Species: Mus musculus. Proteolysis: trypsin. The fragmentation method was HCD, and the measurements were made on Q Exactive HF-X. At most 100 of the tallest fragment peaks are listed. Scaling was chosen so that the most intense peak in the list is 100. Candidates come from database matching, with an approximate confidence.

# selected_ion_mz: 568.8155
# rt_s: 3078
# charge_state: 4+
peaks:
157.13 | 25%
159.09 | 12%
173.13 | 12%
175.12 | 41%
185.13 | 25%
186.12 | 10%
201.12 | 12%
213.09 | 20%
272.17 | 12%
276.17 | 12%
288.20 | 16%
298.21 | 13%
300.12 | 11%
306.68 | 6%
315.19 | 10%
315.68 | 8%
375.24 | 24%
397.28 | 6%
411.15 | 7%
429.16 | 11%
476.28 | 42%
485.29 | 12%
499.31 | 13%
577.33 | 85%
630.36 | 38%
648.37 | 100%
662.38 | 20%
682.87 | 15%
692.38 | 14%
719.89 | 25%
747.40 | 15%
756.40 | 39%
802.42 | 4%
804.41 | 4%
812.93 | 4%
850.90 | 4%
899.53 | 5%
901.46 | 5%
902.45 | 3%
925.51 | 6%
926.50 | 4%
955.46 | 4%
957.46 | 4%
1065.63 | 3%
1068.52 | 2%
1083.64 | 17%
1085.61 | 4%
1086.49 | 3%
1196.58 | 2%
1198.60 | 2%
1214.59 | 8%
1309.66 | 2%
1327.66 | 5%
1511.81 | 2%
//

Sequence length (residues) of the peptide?
Number of residues: 21.

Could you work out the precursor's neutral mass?
Neutral mass: 2271.233 Da; formula: (m/z − 1.00728) × 4.

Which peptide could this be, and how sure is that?
  ALIKEKLTADPDSEIATTSLR (secure, 99%)

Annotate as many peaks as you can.
a2 = 157.13 | int SL-CO = 173.13 | y1 = 175.12 | b2 = 185.13 | int SL = 201.12 | int DP = 213.09 | y2 = 288.20 | b3 = 298.21 | int PDS = 300.12 | y6-H2O++ = 315.68 | y3 = 375.24 | int PDSE = 429.16 | y4 = 476.28 | y5 = 577.33 | y6-H2O = 630.36 | y6 = 648.37 | b13-H2O++ = 682.87 | b14-H2O++ = 747.40 | b14++ = 756.40 | b10-H2O = 1065.63 | b10 = 1083.64 | b14 = 1511.81